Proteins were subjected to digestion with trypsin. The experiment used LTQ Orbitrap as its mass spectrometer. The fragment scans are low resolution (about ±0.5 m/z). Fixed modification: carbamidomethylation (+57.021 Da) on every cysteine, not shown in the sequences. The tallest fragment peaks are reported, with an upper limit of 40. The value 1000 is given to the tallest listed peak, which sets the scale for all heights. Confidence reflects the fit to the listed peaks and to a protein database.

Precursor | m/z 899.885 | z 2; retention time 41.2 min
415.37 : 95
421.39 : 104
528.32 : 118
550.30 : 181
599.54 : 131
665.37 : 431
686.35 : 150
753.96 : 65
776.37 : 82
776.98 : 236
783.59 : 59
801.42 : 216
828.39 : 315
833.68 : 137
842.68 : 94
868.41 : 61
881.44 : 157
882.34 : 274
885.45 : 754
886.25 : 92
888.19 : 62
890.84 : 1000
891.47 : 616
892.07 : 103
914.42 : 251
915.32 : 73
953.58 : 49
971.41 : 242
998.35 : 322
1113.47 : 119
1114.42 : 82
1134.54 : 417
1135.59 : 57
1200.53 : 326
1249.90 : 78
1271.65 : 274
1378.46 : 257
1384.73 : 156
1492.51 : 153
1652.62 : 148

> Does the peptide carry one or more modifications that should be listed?
None.

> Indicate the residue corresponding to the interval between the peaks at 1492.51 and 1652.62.
Delta = 160.11; match: cysteine (C) with carbamidomethylation (residue mass 160.03).

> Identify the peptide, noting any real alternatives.
DPMAIASDLGYDENCK (almost certain)

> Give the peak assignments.
* 890.84 = parent-H2O^2
* 885.45 = y7
* 665.37 = y5
* 1134.54 = b11
* 1200.53 = y10
* 998.35 = y8
* 828.39 = y6
* 1271.65 = y11
* 1378.46 = b13
* 914.42 = b9
* 971.41 = b10
* 801.42 = b8
* 550.30 = y4
* 1384.73 = y12
* 1492.51 = b14
* 686.35 = b7
* 1652.62 = b15
* 833.68 = y15-H2O^2
* 599.54 = b6
* 1113.47 = y9
* 528.32 = b5
* 421.39 = y3
* 415.37 = b4
* 842.68 = y15^2
* 1114.42 = y9 M+1
* 915.32 = b9 M+1
* 868.41 = y7-NH3
* 783.59 = b8-H2O
* 1135.59 = b11 M+1
* 953.58 = b10-H2O

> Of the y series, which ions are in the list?
y3, y4, y5, y6, y7, y8, y9, y10, y11, y12 and y15.

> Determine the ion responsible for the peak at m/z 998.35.
The identity of the m/z 998.35 peak is y8: the last 8 residues (LGYDENCK), charge 1+.